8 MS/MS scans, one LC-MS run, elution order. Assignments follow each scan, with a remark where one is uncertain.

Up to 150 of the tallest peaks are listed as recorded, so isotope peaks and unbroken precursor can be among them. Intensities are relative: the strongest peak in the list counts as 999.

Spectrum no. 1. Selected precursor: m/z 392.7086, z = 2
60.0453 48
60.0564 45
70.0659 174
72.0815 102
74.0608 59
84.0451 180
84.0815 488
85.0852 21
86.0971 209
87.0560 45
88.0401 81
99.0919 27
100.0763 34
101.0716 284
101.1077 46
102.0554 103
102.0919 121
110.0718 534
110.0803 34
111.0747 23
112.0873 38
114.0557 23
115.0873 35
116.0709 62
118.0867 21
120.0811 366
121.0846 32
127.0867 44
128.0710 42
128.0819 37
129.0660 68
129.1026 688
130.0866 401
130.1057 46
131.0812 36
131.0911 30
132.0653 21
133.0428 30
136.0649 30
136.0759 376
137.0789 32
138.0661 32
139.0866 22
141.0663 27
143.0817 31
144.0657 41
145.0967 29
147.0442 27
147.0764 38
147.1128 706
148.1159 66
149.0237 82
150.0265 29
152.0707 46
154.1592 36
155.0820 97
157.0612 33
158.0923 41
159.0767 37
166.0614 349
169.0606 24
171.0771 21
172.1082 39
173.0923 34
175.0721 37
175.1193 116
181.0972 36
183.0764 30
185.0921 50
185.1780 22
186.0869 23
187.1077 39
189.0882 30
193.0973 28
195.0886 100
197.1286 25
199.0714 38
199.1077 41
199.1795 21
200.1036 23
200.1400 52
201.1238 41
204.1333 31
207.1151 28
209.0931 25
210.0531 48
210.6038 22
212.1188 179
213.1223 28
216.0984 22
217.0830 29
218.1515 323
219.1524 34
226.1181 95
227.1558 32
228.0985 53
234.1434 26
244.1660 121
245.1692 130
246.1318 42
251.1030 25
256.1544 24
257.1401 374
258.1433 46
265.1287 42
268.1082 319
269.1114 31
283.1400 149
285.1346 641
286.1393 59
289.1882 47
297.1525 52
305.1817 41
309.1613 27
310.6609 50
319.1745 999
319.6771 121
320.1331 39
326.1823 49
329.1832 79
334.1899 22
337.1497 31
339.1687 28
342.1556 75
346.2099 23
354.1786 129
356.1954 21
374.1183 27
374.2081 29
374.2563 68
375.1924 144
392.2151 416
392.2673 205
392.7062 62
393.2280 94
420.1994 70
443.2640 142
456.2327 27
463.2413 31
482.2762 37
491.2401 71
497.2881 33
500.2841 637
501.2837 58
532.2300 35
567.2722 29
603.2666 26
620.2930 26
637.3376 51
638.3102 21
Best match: FHGPQAK
How sure: probable, 95%
Cleavages seen: 6 of 6
Assignments: [(147.1128, "y(1)"), (218.1515, "y(2)"), (346.2099, "y(3)"), (443.2640, "y(4)"), (500.2841, "y(5)"), (637.3376, "y(6)"), (319.1745, "y(6)++"), (285.1346, "b(2)"), (342.1556, "b(3)"), (567.2722, "b(5)"), (638.3102, "b(6)"), (129.1026, "y(1)-H2O"), (130.0866, "y(1)-NH3"), (200.1400, "y(2)-H2O"), (201.1238, "y(2)-NH3"), (329.1832, "y(3)-NH3"), (310.6609, "y(6)-NH3++"), (620.2930, "b(6)-H2O"), (257.1401, "a(2)"), (392.7062, "parent++"), (127.0867, "internal-GP-CO"), (155.0820, "internal-GP"), (172.1082, "internal-QA-CO"), (195.0886, "internal-HG"), (200.1036, "internal-QA"), (226.1181, "internal-PQ"), (283.1400, "internal-GPQ"), (354.1786, "internal-GPQA"), (420.1994, "internal-HGPQ"), (70.0659, "imm. P"), (84.0451, "imm. Q-NH3"), (84.0815, "imm. K-NH3"), (101.0716, "imm. Q"), (101.1077, "imm. K"), (110.0718, "imm. H"), (120.0811, "imm. F"), (85.0852, "imm. K-NH3 M+1"), (111.0747, "imm. H M+1"), (121.0846, "imm. F M+1"), (130.1057, "y(1)-H2O M+1"), (131.0911, "y(1)-NH3 M+1"), (148.1159, "y(1) M+1"), (219.1524, "y(2) M+1"), (258.1433, "a(2) M+1"), (286.1393, "b(2) M+1"), (319.6771, "y(6)++ M+1"), (501.2837, "y(5) M+1")]

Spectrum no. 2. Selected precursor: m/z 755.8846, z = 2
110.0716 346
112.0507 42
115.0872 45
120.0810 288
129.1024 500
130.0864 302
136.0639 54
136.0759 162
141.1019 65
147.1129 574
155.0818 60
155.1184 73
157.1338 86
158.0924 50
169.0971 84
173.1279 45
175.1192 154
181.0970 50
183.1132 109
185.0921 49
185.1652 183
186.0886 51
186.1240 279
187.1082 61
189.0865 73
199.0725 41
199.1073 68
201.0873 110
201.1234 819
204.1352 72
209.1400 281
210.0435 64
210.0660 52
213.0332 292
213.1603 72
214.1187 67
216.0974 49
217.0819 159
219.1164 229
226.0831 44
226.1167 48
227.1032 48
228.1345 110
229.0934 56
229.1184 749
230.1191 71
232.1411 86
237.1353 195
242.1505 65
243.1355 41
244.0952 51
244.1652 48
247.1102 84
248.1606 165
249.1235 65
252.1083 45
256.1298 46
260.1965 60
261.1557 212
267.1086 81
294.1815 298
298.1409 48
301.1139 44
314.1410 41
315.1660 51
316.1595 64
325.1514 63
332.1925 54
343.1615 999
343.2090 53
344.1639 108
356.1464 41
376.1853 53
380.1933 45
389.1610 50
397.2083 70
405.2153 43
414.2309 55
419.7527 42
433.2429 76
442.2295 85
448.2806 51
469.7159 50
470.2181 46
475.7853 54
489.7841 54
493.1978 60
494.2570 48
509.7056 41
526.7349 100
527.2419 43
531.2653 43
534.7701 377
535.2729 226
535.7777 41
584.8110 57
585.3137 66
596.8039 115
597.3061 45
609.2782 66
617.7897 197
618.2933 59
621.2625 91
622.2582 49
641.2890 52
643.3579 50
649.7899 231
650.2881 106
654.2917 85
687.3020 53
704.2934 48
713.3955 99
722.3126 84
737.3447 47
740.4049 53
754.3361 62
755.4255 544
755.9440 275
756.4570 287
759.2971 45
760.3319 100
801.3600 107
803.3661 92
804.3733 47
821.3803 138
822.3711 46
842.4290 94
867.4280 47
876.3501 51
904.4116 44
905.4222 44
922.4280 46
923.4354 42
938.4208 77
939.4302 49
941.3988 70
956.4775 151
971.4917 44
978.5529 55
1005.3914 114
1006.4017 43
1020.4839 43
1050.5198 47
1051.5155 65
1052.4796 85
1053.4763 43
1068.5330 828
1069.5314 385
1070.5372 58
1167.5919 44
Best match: DLNVPEEHQTVTK with an M+1 precursor
How sure: confident, 99%
Cleavages seen: 7 of 12
Assignments: [(147.1129, "y(1)"), (248.1606, "y(2)"), (448.2806, "y(4)"), (713.3955, "y(6)"), (1068.5330, "y(9)"), (534.7701, "y(9)++"), (1167.5919, "y(10)"), (229.1184, "b(2)"), (343.1615, "b(3)"), (442.2295, "b(4)"), (129.1024, "y(1)-H2O"), (130.0864, "y(1)-NH3"), (1050.5198, "y(9)-H2O"), (1051.5155, "y(9)-NH3"), (325.1514, "b(3)-H2O"), (201.1234, "a(2)"), (315.1660, "a(3)"), (356.1464, "internal-PEE"), (621.2625, "internal-PEEHQ"), (722.3126, "internal-PEEHQT"), (110.0716, "imm. H"), (230.1191, "b(2) M+1"), (344.1639, "b(3) M+1"), (535.2729, "y(9)++ M+1"), (535.7777, "y(9)++ M+2"), (1069.5314, "y(9) M+1"), (1070.5372, "y(9) M+2")]

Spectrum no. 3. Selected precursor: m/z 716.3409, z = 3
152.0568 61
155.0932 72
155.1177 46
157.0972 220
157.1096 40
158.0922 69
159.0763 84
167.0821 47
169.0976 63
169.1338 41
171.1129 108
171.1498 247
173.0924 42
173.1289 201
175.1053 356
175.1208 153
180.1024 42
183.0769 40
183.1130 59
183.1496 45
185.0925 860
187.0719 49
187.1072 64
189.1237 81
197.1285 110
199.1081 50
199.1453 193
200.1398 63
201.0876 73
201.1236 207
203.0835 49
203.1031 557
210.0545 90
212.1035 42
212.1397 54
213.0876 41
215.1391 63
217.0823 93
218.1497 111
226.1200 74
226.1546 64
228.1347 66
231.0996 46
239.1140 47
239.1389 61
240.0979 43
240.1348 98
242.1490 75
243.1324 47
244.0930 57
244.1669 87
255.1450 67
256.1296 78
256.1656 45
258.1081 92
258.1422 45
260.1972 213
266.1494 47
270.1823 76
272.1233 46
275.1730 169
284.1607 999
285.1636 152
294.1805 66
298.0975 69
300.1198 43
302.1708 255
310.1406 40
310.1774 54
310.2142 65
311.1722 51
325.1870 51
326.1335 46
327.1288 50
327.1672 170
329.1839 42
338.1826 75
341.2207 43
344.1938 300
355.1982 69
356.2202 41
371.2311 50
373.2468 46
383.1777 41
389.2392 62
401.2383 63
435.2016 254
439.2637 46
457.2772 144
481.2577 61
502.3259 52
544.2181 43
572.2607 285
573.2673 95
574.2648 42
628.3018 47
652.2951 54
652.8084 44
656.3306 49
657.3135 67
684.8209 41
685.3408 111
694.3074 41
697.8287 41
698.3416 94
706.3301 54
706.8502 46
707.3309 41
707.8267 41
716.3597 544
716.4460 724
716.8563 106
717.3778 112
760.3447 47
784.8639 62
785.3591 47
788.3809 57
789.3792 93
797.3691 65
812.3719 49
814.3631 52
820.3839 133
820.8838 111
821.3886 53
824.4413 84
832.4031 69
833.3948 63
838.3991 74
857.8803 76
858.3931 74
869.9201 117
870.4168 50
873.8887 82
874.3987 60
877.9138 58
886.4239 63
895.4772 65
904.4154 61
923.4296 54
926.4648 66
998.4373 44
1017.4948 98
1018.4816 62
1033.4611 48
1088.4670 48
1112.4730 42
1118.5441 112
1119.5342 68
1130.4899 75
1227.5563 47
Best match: TTVVAAEGM(diox)HTGQFIHC(cam)GAK
How sure: probable, 85%
Alternative assignments: something unlisted (unlikely, 15%)
Cleavages seen: 12 of 19
Assignments: [(218.1497, "y(2)"), (275.1730, "y(3)"), (435.2016, "y(4)"), (572.2607, "y(5)"), (685.3408, "y(6)"), (832.4031, "y(7)"), (1017.4948, "y(9)"), (1118.5441, "y(10)"), (628.3018, "y(11)++"), (873.8887, "y(16)++"), (923.4296, "y(17)++"), (203.1031, "b(2)"), (302.1708, "b(3)"), (401.2383, "b(4)"), (788.3809, "b(15)++"), (200.1398, "y(2)-H2O"), (201.1236, "y(2)-NH3"), (258.1422, "y(3)-NH3"), (185.0925, "b(2)-H2O"), (284.1607, "b(3)-H2O"), (175.1053, "a(2)"), (373.2468, "a(4)"), (159.0763, "internal-TG"), (171.1129, "internal-VA"), (171.1498, "internal-VV-CO"), (173.0924, "internal-AE-CO"), (183.0769, "internal-AE-H2O"), (187.0719, "internal-EG"), (199.1453, "internal-VV"), (201.0876, "internal-AE"), (239.1140, "internal-HT"), (240.0979, "internal-AEG-H2O"), (242.1490, "internal-VAA"), (258.1081, "internal-AEG"), (270.1823, "internal-VVA"), (272.1233, "internal-AAE"), (298.0975, "internal-HC(cam)"), (341.2207, "internal-VVAA"), (371.2311, "internal-TVVA"), (285.1636, "b(3)-H2O M+1"), (573.2673, "y(5) M+1")]

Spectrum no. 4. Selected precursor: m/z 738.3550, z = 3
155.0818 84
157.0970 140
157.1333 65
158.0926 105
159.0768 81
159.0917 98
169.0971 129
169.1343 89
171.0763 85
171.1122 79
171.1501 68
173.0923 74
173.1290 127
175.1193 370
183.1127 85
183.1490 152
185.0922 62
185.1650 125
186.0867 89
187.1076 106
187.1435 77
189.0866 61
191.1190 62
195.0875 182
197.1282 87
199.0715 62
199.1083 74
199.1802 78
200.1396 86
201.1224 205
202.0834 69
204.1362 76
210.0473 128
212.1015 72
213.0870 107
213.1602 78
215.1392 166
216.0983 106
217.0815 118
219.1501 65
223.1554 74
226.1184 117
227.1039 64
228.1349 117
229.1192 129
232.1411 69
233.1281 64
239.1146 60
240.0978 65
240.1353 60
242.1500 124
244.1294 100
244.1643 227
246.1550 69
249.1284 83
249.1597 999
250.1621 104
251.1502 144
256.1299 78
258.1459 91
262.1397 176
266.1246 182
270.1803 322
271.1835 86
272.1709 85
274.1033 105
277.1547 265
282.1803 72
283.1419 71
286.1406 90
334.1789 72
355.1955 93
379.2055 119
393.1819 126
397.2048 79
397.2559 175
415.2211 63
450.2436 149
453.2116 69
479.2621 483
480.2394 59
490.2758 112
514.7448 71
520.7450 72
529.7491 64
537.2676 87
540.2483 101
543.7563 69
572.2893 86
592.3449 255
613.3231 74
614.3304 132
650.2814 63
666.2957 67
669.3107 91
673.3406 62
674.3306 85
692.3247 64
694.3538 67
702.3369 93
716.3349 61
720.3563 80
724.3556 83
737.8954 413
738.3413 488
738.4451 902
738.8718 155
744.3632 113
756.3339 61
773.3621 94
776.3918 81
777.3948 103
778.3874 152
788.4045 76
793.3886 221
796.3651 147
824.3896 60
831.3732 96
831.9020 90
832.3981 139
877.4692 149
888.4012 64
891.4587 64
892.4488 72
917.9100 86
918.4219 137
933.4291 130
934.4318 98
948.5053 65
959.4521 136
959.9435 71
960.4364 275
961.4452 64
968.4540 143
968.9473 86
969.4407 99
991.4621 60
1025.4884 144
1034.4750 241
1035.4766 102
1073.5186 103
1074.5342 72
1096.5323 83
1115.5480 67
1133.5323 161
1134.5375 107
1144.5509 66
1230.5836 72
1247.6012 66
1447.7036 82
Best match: YLTGDTNSNLVTHQQFMDK with an M+1 precursor
How sure: confident, 98%
Cleavages seen: 10 of 18
Assignments: [(262.1397, "y(2)"), (393.1819, "y(3)"), (540.2483, "y(4)"), (796.3651, "y(6)"), (933.4291, "y(7)"), (1034.4750, "y(8)"), (1133.5323, "y(9)"), (1447.7036, "y(12)"), (724.3556, "y(12)++"), (831.9020, "y(14)++"), (968.4540, "y(17)++"), (277.1547, "b(2)"), (244.1294, "y(2)-H2O"), (1115.5480, "y(9)-H2O"), (959.4521, "y(17)-H2O++"), (249.1597, "a(2)"), (274.1033, "internal-TGD"), (250.1621, "a(2) M+1"), (832.3981, "y(14)++ M+1"), (934.4318, "y(7) M+1"), (968.9473, "y(17)++ M+1"), (969.4407, "y(17)++ M+2"), (1035.4766, "y(8) M+1"), (1134.5375, "y(9) M+1")]

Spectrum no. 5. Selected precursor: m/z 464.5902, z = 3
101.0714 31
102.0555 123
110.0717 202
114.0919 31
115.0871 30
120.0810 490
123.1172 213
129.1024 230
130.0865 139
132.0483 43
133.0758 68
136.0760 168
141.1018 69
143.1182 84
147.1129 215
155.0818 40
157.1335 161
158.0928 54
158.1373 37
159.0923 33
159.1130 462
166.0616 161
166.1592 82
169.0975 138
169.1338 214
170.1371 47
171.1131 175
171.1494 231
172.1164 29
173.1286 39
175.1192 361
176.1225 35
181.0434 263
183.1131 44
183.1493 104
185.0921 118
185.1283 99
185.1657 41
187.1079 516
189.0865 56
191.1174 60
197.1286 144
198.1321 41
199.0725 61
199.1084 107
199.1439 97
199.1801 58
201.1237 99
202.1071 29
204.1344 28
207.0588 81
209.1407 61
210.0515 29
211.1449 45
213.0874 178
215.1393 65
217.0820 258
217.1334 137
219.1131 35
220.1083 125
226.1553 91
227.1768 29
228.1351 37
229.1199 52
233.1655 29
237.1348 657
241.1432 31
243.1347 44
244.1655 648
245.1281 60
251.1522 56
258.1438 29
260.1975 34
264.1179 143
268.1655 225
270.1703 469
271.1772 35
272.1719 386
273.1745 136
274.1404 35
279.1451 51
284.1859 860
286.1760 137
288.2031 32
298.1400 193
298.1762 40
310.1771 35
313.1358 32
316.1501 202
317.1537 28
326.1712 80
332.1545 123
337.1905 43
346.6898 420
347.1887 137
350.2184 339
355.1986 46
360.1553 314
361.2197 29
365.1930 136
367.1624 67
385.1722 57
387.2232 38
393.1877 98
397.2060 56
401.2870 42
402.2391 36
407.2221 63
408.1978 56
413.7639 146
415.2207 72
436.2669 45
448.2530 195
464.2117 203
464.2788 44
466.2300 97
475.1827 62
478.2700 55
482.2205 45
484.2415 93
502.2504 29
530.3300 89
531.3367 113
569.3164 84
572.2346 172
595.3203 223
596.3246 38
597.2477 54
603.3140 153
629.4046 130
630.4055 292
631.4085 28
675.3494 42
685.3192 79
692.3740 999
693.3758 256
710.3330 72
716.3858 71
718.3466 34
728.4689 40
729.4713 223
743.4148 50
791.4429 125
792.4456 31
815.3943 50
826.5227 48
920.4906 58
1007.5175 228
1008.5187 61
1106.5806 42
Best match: VSVVSEVPFSK(cm)R
How sure: likely, 75%
Alternative assignments: something unlisted (unlikely, 25%)
Assignments: [(175.1192, "y(1)"), (361.2197, "y(2)"), (448.2530, "y(3)"), (595.3203, "y(4)"), (692.3740, "y(5)"), (346.6898, "y(5)++"), (791.4429, "y(6)"), (920.4906, "y(7)"), (1007.5175, "y(8)"), (1106.5806, "y(9)"), (187.1079, "b(2)"), (286.1760, "b(3)"), (158.0928, "y(1)-NH3"), (675.3494, "y(5)-NH3"), (387.2232, "y(6)-H2O++"), (169.0975, "b(2)-H2O"), (268.1655, "b(3)-H2O"), (159.1130, "a(2)"), (298.1400, "internal-VSE-H2O"), (316.1501, "internal-VSE"), (326.1712, "internal-EVP"), (415.2207, "internal-VVSE"), (102.0555, "imm. E"), (120.0810, "imm. F"), (176.1225, "y(1) M+1"), (317.1537, "internal-VSE M+1"), (347.1887, "y(5)++ M+1"), (596.3246, "y(4) M+1"), (693.3758, "y(5) M+1"), (792.4456, "y(6) M+1"), (1008.5187, "y(8) M+1")]

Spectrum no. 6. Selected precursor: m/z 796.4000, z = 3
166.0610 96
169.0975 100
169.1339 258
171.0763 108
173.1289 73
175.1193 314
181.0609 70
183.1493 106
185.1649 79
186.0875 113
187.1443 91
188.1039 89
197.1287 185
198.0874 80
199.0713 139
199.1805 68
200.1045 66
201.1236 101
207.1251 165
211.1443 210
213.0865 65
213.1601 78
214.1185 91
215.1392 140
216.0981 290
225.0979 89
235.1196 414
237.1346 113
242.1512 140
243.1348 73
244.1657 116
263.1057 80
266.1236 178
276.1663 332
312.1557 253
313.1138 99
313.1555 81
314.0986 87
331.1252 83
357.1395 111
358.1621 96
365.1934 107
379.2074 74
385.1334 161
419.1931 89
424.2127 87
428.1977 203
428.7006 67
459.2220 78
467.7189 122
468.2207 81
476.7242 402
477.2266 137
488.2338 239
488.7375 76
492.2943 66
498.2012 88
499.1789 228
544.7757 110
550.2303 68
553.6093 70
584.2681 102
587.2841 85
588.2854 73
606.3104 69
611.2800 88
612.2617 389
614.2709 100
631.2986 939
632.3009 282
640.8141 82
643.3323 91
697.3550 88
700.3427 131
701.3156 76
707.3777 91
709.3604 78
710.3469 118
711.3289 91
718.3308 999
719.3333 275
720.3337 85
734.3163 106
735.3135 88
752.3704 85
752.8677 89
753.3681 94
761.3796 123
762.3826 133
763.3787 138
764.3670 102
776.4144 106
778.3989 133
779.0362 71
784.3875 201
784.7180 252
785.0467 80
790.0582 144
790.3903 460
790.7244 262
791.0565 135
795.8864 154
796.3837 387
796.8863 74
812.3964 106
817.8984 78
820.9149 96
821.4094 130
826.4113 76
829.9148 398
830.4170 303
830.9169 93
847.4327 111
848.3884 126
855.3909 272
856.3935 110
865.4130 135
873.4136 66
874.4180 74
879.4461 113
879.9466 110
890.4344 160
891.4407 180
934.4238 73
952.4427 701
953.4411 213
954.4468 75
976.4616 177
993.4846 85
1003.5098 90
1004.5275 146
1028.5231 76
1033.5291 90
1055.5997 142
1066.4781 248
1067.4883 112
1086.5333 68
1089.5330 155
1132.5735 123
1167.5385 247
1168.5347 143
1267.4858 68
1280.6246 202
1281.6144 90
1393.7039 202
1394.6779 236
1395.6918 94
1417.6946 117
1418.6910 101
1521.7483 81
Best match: QSDANLVHQLLTNPHSPAQC(cam)R with an M+1 precursor
How sure: confident, 99%
Cleavages seen: 14 of 20
Assignments: [(175.1193, "y(1)"), (631.2986, "y(5)"), (718.3308, "y(6)"), (855.3909, "y(7)"), (428.1977, "y(7)++"), (952.4427, "y(8)"), (476.7242, "y(8)++"), (1066.4781, "y(9)"), (1167.5385, "y(10)"), (584.2681, "y(10)++"), (1280.6246, "y(11)"), (640.8141, "y(11)++"), (1393.7039, "y(12)"), (697.3550, "y(12)++"), (1521.7483, "y(13)"), (761.3796, "y(13)++"), (829.9148, "y(14)++"), (879.4461, "y(15)++"), (1028.5231, "y(18)++"), (216.0981, "b(2)"), (331.1252, "b(3)"), (865.4130, "b(8)"), (993.4846, "b(9)"), (614.2709, "y(5)-NH3"), (419.1931, "y(7)-H2O++"), (934.4238, "y(8)-H2O"), (467.7189, "y(8)-H2O++"), (752.3704, "y(13)-H2O++"), (752.8677, "y(13)-NH3++"), (820.9149, "y(14)-H2O++"), (821.4094, "y(14)-NH3++"), (198.0874, "b(2)-H2O"), (199.0713, "b(2)-NH3"), (313.1138, "b(3)-H2O"), (314.0986, "b(3)-NH3"), (385.1334, "b(4)-NH3"), (498.2012, "b(5)-H2O"), (499.1789, "b(5)-NH3"), (611.2800, "b(6)-H2O"), (612.2617, "b(6)-NH3"), (710.3469, "b(7)-H2O"), (711.3289, "b(7)-NH3"), (848.3884, "b(8)-NH3"), (424.2127, "b(8)-H2O++"), (976.4616, "b(9)-NH3"), (488.2338, "b(9)-H2O++"), (1089.5330, "b(10)-NH3"), (544.7757, "b(10)-H2O++"), (1417.6946, "b(13)-NH3"), (709.3604, "b(13)-NH3++"), (826.4113, "b(15)-NH3++"), (188.1039, "a(2)"), (790.0582, "parent-H2O+++"), (790.3903, "parent-NH3+++"), (169.0975, "internal-PA"), (185.1649, "internal-LV-CO"), (186.0875, "internal-AN"), (187.1443, "internal-LT-CO"), (197.1287, "internal-LT-H2O"), (200.1045, "internal-AQ"), (207.1251, "internal-PH-CO"), (213.1601, "internal-LV"), (215.1392, "internal-LT"), (225.0979, "internal-HS"), (235.1196, "internal-PH"), (237.1346, "internal-VH"), (242.1512, "internal-QL"), (266.1236, "internal-HQ"), (365.1934, "internal-VHQ"), (379.2074, "internal-HQL"), (492.2943, "internal-HQLL"), (428.7006, "y(7)++ M+1"), (468.2207, "y(8)-H2O++ M+1"), (477.2266, "y(8)++ M+1"), (488.7375, "b(9)-H2O++ M+1"), (632.3009, "y(5) M+1"), (719.3333, "y(6) M+1"), (720.3337, "y(6) M+2"), (753.3681, "y(13)-NH3++ M+1"), (790.7244, "parent-NH3+++ M+1"), (791.0565, "parent-NH3+++ M+2"), (830.4170, "y(14)++ M+1"), (830.9169, "y(14)++ M+2"), (856.3935, "y(7) M+1"), (879.9466, "y(15)++ M+1"), (953.4411, "y(8) M+1"), (954.4468, "y(8) M+2"), (1067.4883, "y(9) M+1"), (1168.5347, "y(10) M+1"), (1418.6910, "b(13)-NH3 M+1")]

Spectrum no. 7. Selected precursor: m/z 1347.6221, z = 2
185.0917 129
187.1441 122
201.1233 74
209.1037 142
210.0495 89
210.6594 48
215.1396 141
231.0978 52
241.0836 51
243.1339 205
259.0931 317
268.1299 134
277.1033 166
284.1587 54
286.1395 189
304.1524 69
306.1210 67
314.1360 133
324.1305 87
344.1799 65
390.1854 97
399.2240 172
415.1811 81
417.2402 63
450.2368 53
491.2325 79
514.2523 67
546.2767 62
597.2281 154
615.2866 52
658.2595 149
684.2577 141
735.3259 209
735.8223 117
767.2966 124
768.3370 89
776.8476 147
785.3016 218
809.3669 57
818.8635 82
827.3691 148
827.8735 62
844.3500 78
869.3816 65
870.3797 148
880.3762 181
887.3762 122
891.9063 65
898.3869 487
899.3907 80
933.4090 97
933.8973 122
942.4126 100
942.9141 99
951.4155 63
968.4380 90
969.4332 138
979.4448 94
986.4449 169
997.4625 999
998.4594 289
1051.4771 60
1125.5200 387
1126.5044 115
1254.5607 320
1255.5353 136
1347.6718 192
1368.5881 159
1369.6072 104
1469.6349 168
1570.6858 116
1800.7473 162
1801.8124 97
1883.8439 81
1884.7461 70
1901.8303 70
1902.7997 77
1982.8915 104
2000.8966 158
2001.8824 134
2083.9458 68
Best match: HADGSESTLVQENTTTETVTTTLEE with an M+1 precursor
How sure: confident, 99%
Cleavages seen: 19 of 24
Assignments: [(277.1033, "y(2)"), (390.1854, "y(3)"), (491.2325, "y(4)"), (209.1037, "b(2)"), (324.1305, "b(3)"), (597.2281, "b(6)"), (684.2577, "b(7)"), (785.3016, "b(8)"), (898.3869, "b(9)"), (997.4625, "b(10)"), (1125.5200, "b(11)"), (1254.5607, "b(12)"), (1368.5881, "b(13)"), (1469.6349, "b(14)"), (735.3259, "b(14)++"), (1570.6858, "b(15)"), (1800.7473, "b(17)"), (1901.8303, "b(18)"), (951.4155, "b(18)++"), (2000.8966, "b(19)"), (1051.4771, "b(20)++"), (259.0931, "y(2)-H2O"), (306.1210, "b(3)-H2O"), (767.2966, "b(8)-H2O"), (880.3762, "b(9)-H2O"), (979.4448, "b(10)-H2O"), (776.8476, "b(15)-H2O++"), (827.3691, "b(16)-H2O++"), (891.9063, "b(17)-H2O++"), (1883.8439, "b(18)-H2O"), (942.4126, "b(18)-H2O++"), (1982.8915, "b(19)-H2O"), (2083.9458, "b(20)-H2O"), (187.1441, "internal-TL-CO"), (201.1233, "internal-TV"), (215.1396, "internal-TL"), (231.0978, "internal-TE"), (243.1339, "internal-LE"), (344.1799, "internal-TLE"), (735.8223, "b(14)++ M+1"), (827.8735, "b(16)-H2O++ M+1"), (899.3907, "b(9) M+1"), (942.9141, "b(18)-H2O++ M+1"), (998.4594, "b(10) M+1")]

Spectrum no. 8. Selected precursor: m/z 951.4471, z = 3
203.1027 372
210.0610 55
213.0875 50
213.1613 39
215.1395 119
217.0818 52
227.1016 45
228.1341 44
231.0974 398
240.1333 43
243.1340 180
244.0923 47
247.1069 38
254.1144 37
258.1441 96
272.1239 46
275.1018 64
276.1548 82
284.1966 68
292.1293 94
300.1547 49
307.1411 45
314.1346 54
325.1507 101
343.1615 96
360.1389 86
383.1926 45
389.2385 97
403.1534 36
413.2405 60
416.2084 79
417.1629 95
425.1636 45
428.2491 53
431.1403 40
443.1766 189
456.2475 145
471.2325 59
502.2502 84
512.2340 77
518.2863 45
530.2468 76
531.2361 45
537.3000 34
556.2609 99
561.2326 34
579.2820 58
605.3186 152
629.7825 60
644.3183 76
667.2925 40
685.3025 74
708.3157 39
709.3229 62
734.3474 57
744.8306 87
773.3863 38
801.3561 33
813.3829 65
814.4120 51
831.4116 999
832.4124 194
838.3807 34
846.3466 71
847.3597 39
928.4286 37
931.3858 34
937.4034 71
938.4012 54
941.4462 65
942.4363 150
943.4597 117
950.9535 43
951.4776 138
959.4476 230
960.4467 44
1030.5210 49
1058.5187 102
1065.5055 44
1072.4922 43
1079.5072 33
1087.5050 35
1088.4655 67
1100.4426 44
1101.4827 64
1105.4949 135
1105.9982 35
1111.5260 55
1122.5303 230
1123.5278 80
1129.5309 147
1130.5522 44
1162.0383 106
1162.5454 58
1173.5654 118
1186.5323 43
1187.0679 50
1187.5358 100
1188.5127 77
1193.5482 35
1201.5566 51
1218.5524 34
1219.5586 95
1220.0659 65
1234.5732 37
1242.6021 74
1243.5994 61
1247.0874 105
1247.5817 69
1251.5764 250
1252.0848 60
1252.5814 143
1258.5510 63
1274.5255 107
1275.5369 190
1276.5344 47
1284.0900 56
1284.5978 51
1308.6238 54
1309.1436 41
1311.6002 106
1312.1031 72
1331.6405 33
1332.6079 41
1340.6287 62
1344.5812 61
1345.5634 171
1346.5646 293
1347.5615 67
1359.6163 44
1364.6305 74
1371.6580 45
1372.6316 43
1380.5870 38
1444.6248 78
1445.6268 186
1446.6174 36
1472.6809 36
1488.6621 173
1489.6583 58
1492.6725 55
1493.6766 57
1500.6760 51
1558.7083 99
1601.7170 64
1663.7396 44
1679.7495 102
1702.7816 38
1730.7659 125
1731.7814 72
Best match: TEEGLIC(cam)RVN(deam)GEEIEYQPESEIEK
How sure: confident, 98%
Cleavages seen: 18 of 23
Assignments: [(276.1548, "y(2)"), (389.2385, "y(3)"), (518.2863, "y(4)"), (605.3186, "y(5)"), (734.3474, "y(6)"), (831.4116, "y(7)"), (416.2084, "y(7)++"), (1122.5303, "y(9)"), (1251.5764, "y(10)"), (1364.6305, "y(11)"), (1493.6766, "y(12)"), (1679.7495, "y(14)"), (1105.4949, "y(18)++"), (1162.0383, "y(19)++"), (1247.0874, "y(21)++"), (1311.6002, "y(22)++"), (231.0974, "b(2)"), (360.1389, "b(3)"), (417.1629, "b(4)"), (530.2468, "b(5)"), (959.4476, "b(8)"), (1058.5187, "b(9)"), (1173.5654, "b(10)"), (1359.6163, "b(12)"), (1488.6621, "b(13)"), (744.8306, "b(13)++"), (1601.7170, "b(14)"), (1730.7659, "b(15)"), (258.1441, "y(2)-H2O"), (813.3829, "y(7)-H2O"), (213.0875, "b(2)-H2O"), (512.2340, "b(5)-H2O"), (941.4462, "b(8)-H2O"), (942.4363, "b(8)-NH3"), (471.2325, "b(8)-H2O++"), (1344.5812, "b(23)-H2O++"), (203.1027, "a(2)"), (502.2502, "a(5)"), (1702.7816, "a(15)"), (215.1395, "internal-EI-CO"), (217.0818, "internal-ES"), (227.1016, "internal-PE"), (243.1340, "internal-EI"), (272.1239, "internal-VN(deam)G"), (284.1966, "internal-GLI"), (292.1293, "internal-YQ"), (300.1547, "internal-EGL"), (314.1346, "internal-PES"), (413.2405, "internal-EGLI"), (431.1403, "internal-N(deam)GEE"), (443.1766, "internal-PESE"), (531.2361, "internal-C(cam)RVN(deam)"), (556.2609, "internal-PESEI"), (685.3025, "internal-PESEIE"), (832.4124, "y(7) M+1"), (960.4467, "b(8) M+1"), (1105.9982, "y(18)++ M+1"), (1123.5278, "y(9) M+1"), (1162.5454, "y(19)++ M+1"), (1247.5817, "y(21)++ M+1"), (1252.5814, "y(10) M+1"), (1312.1031, "y(22)++ M+1"), (1489.6583, "b(13) M+1"), (1731.7814, "b(15) M+1")]

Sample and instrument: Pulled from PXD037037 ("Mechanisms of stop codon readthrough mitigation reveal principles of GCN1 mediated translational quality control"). Species listed for the study: Caenorhabditis elegans and Homo sapiens. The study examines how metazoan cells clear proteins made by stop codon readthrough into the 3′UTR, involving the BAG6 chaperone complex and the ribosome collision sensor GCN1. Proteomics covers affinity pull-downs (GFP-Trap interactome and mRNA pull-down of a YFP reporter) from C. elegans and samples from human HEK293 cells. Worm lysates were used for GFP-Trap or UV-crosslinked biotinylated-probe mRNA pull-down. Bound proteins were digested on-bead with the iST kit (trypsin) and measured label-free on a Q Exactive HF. The proteins underwent trypsin digestion. Fragment spectra were generated by HCD and measured on Q Exactive HF.